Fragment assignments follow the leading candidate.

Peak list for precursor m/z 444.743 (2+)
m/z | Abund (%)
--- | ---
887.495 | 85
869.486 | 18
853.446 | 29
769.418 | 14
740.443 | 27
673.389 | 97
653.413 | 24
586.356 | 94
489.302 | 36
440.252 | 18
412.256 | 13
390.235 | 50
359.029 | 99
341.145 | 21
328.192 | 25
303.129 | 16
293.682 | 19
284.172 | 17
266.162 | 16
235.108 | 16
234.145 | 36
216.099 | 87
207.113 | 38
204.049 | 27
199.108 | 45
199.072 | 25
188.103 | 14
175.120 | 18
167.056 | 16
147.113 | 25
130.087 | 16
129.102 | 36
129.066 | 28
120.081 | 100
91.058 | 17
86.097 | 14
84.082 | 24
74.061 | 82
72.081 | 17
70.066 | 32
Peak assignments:
y1 +K: 147.113
y2 +S: 234.145
y4 +GV: 390.235
y5 +V: 489.302
y6 +P: 586.356
y6^2: 293.682
y7 +S: 673.389
b2 +TN: 216.099
b3 +S: 303.129
y1-H2O: 129.102
y1-NH3: 130.087
y7-H2O^2: 328.192
y8-H2O: 769.418
b2-NH3: 199.072
a1: 74.061
a2: 188.103
internal-PVGVS: 440.252
immonium P: 70.066
immonium V: 72.081
immonium K-NH3: 84.082
Sequence: TNSPVGVSK, secure, 99%
Mods: none | Monoisotopic mass: 887.4712 Da | Backbone bonds with an ion: 6 of 8 | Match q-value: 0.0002

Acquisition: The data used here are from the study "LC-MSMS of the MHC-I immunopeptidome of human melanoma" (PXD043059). The sample is from Homo sapiens. Protease: none. The data come from orbitrap.